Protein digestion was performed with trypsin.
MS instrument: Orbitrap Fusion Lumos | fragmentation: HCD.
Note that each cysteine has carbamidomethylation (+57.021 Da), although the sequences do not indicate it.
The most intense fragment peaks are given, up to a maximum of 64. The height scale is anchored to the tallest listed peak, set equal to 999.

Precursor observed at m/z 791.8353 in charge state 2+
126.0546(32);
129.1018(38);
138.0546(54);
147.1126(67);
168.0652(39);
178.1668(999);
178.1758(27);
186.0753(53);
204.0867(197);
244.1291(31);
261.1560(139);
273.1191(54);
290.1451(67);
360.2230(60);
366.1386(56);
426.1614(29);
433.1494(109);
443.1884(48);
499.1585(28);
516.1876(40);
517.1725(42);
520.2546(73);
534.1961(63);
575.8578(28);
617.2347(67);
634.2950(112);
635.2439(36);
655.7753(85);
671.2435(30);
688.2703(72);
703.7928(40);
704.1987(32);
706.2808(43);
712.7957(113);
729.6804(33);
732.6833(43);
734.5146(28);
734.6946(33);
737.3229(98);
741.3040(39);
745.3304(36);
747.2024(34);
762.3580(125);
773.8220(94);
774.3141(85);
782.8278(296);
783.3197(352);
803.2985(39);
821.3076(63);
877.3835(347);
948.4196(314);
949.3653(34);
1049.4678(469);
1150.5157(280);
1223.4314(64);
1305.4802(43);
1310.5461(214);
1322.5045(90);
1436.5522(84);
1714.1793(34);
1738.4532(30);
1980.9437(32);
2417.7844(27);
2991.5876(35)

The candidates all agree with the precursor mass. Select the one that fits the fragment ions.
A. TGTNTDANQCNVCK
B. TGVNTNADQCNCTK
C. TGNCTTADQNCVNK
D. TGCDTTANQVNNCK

The answer is C. Matched b and y ions per candidate: 5 for A, 4 for B, 24 for C and 8 for D.

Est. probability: 0.99
Annotated peaks: 129.1018 y1-H2O+, 147.1126 y1+, 244.1291 y2-NH3+, 261.1560 y2+, 273.1191 b3+, 360.2230 y3+, 433.1494 b4+, 516.1876 b5-H2O+, 517.1725 b5-NH3+, 520.2546 y4+, 534.1961 b5+, 617.2347 b6-H2O+, 634.2950 y5+, 635.2439 b6+, 655.7753 y11++, 688.2703 b7-H2O+, 703.7928 y12-H2O++, 706.2808 b7+, 712.7957 y12++, 741.3040 y13++, 745.3304 y6-NH3+, 762.3580 y6+, 782.8278 p-H2O++, 783.3197 p-NH3++, 803.2985 b8-H2O+, 821.3076 b8+, 877.3835 y7+, 948.4196 y8+, 949.3653 b9+, 1049.4678 y9+, 1150.5157 y10+, 1223.4314 b11+, 1305.4802 b12-NH3+, 1310.5461 y11+, 1322.5045 b12+, 1436.5522 b13+